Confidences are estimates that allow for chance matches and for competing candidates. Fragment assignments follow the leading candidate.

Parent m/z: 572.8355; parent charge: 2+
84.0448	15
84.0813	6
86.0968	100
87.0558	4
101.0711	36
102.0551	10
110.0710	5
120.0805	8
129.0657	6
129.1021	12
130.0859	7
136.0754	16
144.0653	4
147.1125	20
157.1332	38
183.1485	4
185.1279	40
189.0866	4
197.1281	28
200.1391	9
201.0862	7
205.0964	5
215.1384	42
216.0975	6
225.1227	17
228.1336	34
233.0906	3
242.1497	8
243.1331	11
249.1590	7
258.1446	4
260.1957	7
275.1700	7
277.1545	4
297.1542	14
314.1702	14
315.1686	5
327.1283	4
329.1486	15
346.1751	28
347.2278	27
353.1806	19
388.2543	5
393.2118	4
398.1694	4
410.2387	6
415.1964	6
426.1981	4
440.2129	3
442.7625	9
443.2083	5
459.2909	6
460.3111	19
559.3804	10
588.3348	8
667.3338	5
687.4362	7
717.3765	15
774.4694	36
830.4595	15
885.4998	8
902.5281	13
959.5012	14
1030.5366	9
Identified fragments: {"y1": 147.1125, "y2": 260.1957, "y3": 347.2278, "y4": 460.3111, "y5": 559.3804, "y6": 687.4362, "y7": 774.4694, "y8": 902.5281, "b2": 243.1331, "y1-H2O": 129.1021, "y1-NH3": 130.0859, "y8-NH3": 885.4998, "y8-H2O(2+)": 442.7625, "b2-H2O": 225.1227, "b3-H2O": 353.1806, "b4-H2O": 440.2129, "b6-H2O": 667.3338, "a1": 102.0551, "a2": 215.1384, "QV-CO internal": 200.1391, "QS internal": 216.0975, "QV internal": 228.1336, "LQ internal": 242.1497, "imm. E-H2O": 84.0448, "imm. K-NH3": 84.0813, "imm. L/I": 86.0968, "imm. Q": 101.0711}
Candidates, best first:
1. ELQSQVLSLK (fairly confident, 90%)
PTMs: none | Molecular formula: C50H89N13O17 | Calculated monoisotopic mass: 1143.6499 Da | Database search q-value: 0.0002 | Protein's organism: Saccharomyces cerevisiae | Observed mass: 1143.656 Da
Further peaks fit a co-eluting peptide: LAELEEALQK, 2+, precursor 572.32. Ions: b2 185.1279, y2 275.1700, b3 314.1702, y3 388.2543, y4 459.2909, y5 588.3348, y6 717.3765, y7 830.4595, y8 959.5012, y9 1030.5366

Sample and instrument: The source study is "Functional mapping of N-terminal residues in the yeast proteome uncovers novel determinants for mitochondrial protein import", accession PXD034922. Sample: Saccharomyces cerevisiae. The study tests whether N-terminal acetyltransferases NatA, NatB and NatC bind translating ribosomes that make specific sets of proteins, especially mitochondrial precursors for NatC. Protein A-tagged catalytic subunits (Ard1p, Nat3p, Mak3p) were immunoprecipitated by selective translating ribosome affinity purification, with an untagged strain as control. Co-purified proteins were identified by label-free LC-MS/MS in two independent experiments. The protease here was trypsin. Fragment spectra were generated by HCD and measured on Q Exactive.